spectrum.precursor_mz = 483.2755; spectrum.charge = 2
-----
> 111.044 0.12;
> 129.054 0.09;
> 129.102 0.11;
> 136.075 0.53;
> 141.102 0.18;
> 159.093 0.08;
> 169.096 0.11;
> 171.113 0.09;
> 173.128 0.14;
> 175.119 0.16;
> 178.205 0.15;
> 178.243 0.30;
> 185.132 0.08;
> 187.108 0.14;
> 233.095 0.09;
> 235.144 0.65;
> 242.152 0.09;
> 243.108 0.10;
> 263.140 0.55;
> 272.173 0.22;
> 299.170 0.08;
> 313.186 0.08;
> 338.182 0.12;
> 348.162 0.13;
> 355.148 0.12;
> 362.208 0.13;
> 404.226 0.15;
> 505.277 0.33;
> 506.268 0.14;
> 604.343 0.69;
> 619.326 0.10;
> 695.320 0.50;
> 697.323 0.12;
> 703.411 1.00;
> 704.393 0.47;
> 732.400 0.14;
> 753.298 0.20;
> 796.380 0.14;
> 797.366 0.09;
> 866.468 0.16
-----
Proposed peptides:
#1 VYVVTGATR 99%
Calculated mass: 964.5342 Da | Precursor mass error: +2.3 ppm | Share of listed intensity explained: 49% | Bonds covered: 6 of 8 | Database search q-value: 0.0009 | Stretches of unproven order: G6-T8
Matched peaks:
-----
> 111.044 0.12 ?;
> 129.054 0.09 ?;
> 129.102 0.11 ?;
> 136.075 0.53 imm(Y);
> 141.102 0.18 ?;
> 159.093 0.08 ?;
> 169.096 0.11 ?;
> 171.113 0.09 ?;
> 173.128 0.14 ?;
> 175.119 0.16 y(1);
> 178.205 0.15 ?;
> 178.243 0.30 ?;
> 185.132 0.08 ?;
> 187.108 0.14 ?;
> 233.095 0.09 ?;
> 235.144 0.65 a(2);
> 242.152 0.09 ?;
> 243.108 0.10 ?;
> 263.140 0.55 b(2);
> 272.173 0.22 ?;
> 299.170 0.08 ?;
> 313.186 0.08 ?;
> 338.182 0.12 ?;
> 348.162 0.13 ?;
> 355.148 0.12 ?;
> 362.208 0.13 b(3);
> 404.226 0.15 y(4);
> 505.277 0.33 y(5);
> 506.268 0.14 ?;
> 604.343 0.69 y(6);
> 619.326 0.10 ?;
> 695.320 0.50 ?;
> 697.323 0.12 ?;
> 703.411 1.00 y(7);
> 704.393 0.47 ?;
> 732.400 0.14 ?;
> 753.298 0.20 ?;
> 796.380 0.14 ?;
> 797.366 0.09 ?;
> 866.468 0.16 y(8)
-----

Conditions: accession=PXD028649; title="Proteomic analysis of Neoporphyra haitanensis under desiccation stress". In terms of species, the sample is from Pyropia haitanensis. The proteins underwent trypsin digestion. Setup: Orbitrap Fusion Lumos, HCD.